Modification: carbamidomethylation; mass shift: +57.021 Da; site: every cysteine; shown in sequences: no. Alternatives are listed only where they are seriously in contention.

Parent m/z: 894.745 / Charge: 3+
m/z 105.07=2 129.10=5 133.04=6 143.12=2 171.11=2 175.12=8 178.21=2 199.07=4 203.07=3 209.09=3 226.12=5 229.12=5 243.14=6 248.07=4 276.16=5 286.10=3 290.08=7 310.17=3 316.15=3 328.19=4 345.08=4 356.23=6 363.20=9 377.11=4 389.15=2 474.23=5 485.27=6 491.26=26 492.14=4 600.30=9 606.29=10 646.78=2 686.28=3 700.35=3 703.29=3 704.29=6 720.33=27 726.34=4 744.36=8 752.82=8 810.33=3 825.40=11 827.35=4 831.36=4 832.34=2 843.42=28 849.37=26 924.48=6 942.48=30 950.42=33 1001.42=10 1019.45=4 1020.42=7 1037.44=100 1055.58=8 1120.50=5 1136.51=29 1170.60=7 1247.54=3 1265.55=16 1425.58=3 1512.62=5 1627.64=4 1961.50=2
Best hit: NKIEDGSVVLDSCEVSTENDQSTR 98%
Explained intensity: 88%; Bond coverage: 21 of 23; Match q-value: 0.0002; Order not fixed by the main ion series: N1-K2, G6-S7
Peak identities: C(cam) immonium at 133.04, y1 at 175.12, int DS at 203.07, b2-NH3 at 226.12, int LD at 229.12, b2 at 243.14, int SC at 248.07, y2 at 276.16, int CE at 290.08, int LDS at 316.15, int VLD at 328.19, b3 at 356.23, y3 at 363.20, int SCE at 377.11, int CEV at 389.15, y4-NH3 at 474.23, b4 at 485.27, y4 at 491.26, int DSCE at 492.14, b5 at 600.30, y5 at 606.29, y6-NH3 at 703.29, y12-H2O++ at 704.29, y6 at 720.33, b7-H2O at 726.34, b7 at 744.36, b8-H2O at 825.40, y7-H2O at 831.36, y7-NH3 at 832.34, b8 at 843.42, y7 at 849.37, b9-H2O at 924.48, b9 at 942.48, y8 at 950.42, y9-H2O at 1019.45, y9-NH3 at 1020.42, y9 at 1037.44, b10 at 1055.58, y10 at 1136.51, b11 at 1170.60, y11-H2O at 1247.54, y11 at 1265.55, y12 at 1425.58, y13 at 1512.62, y14 at 1627.64

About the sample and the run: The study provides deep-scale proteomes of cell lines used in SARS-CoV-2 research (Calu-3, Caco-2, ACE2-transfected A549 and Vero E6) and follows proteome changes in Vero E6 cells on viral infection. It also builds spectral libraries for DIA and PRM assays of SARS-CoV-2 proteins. The proteins were cleaved with trypsin. MS used: Orbitrap Fusion Lumos.